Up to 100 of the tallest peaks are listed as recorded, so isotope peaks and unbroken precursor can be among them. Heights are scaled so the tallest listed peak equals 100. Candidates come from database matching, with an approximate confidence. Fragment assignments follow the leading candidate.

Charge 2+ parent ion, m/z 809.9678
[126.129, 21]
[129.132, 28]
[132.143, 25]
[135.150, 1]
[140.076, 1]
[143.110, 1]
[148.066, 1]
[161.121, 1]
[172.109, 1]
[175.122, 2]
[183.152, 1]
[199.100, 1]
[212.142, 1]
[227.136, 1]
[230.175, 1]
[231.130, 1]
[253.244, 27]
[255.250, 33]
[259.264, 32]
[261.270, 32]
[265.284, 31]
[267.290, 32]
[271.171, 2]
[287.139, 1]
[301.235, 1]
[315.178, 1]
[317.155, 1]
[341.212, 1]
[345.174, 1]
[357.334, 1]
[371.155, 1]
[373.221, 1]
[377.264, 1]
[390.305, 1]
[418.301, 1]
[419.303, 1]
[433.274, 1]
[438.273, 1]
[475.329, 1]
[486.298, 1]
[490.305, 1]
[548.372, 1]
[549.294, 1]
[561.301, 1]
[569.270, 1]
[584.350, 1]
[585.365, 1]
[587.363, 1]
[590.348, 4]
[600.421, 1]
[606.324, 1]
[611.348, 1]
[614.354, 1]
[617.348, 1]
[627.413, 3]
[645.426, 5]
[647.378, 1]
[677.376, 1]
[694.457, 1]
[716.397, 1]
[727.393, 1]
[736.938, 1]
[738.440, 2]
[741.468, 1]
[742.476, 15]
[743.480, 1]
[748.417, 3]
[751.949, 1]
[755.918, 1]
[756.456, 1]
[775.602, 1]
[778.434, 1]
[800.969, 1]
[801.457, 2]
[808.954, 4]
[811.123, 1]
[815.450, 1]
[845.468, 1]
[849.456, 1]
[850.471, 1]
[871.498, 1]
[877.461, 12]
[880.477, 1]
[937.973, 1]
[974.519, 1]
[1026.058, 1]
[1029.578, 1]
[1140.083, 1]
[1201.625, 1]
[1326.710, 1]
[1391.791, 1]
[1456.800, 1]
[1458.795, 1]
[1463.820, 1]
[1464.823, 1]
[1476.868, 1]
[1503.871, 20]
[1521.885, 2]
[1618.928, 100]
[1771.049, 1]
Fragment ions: y2+ at 548.372, y3+ at 645.426, y4+ at 742.476, b1+ at 418.301, b3+ at 590.348, b4+ at 677.376, b5+ at 748.417, b6+ at 877.461, b7+ at 974.519, b9+ at 1503.871, y3-H2O+ at 627.413, a1+ at 390.305, precursor-H2O++ at 800.969, precursor-NH3++ at 801.457, precursor+ at 1618.928, tag reporter at 126.129, tag reporter at 129.132, tag reporter at 132.143, tag reporter at 135.150, b1+ iso1 at 419.303, y4+ iso1 at 743.480
Possible identities:
- (tmtpro)-LGDSAEPPK(tmtpro)P (99%)
Calculated monoisotopic mass: 1617.9223 Da | Error: -0.8 ppm | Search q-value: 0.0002 | Observed mass: 1617.921 Da | Order taken from the database: G2-D3

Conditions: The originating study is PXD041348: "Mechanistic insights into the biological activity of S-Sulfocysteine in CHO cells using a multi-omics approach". The analysed material came from Cricetulus griseus. The study examines how S-sulfocysteine, a cysteine derivative used in feeds, is taken up and metabolized by antibody-producing CHO-K1 GS cells during a fed-batch process. Cells fed cysteine or S-sulfocysteine were sampled over culture days for metabolomics and TMT-based proteomics. These runs are high-pH fractions of one TMT-multiplexed day-10 proteome sample. The sample: run type: fraction series; strain: CHO-K1 GS; material: cells; extract: tryptic peptides, high pH reversed-phase fraction; fraction: fraction 2. Protease for the digest: trypsin. The spectra were recorded on timsTOF Pro.